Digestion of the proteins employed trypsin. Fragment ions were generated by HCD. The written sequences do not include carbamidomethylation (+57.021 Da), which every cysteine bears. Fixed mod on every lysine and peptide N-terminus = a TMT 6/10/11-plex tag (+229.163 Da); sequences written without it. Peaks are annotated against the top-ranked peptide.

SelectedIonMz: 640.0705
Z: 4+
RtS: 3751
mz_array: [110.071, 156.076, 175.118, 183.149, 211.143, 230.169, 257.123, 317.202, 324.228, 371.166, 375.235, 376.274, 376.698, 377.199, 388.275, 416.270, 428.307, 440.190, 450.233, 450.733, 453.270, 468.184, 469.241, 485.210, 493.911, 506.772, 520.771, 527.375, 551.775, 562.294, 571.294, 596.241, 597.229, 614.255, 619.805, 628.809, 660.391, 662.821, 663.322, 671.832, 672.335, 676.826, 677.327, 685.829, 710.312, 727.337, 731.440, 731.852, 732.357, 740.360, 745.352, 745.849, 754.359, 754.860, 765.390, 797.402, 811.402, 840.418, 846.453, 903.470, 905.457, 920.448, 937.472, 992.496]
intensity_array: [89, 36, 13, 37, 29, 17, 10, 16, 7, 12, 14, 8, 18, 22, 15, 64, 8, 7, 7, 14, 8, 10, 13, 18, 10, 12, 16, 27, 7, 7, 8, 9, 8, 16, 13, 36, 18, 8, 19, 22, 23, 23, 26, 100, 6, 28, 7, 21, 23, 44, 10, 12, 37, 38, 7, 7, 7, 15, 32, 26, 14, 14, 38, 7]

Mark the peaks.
{"y1": 156.076, "y2": 257.123, "y3": 371.166, "y4": 485.210, "y5": 614.255, "y6": 727.337, "y7": 840.418, "y8": 937.472, "y8++": 469.241, "b1": 317.202, "b2": 416.270, "b4": 660.391, "b6": 846.453, "b7": 903.470, "b8++": 520.771, "b9++": 571.294, "b10++": 628.809, "b11++": 685.829, "b12++": 754.359, "y4-NH3": 468.184, "y5-H2O": 596.241, "y5-NH3": 597.229, "y6-NH3": 710.312, "y8-NH3": 920.448, "b9-H2O++": 562.294, "b10-H2O++": 619.805, "b11-H2O++": 676.826, "b12-H2O++": 745.352, "b12-NH3++": 745.849, "a2": 388.275, "internal LP-CO": 183.149, "internal LP": 211.143, "internal LPL": 324.228, "internal PLLE": 453.270, "imm H": 110.071, "intact tag": 230.169, "b11-H2O++ 13C": 677.327, "b12++ 13C": 754.860}

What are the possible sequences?
- SVPFADGHTDNHLPLLENNTH (0.99)

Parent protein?
Endoplasmic reticulum-Golgi intermediate compartment protein 2 (Ergic2, Q9CR89, Mus musculus), residues 357 to 377.

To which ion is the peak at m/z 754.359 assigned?
The peak at m/z 754.359 is the ion b12++, which here means the first 12 residues (SVPFADGHTDNH), charge 2+.

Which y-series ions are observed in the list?
y1, y2, y3, y4, y5, y6, y7 and y8.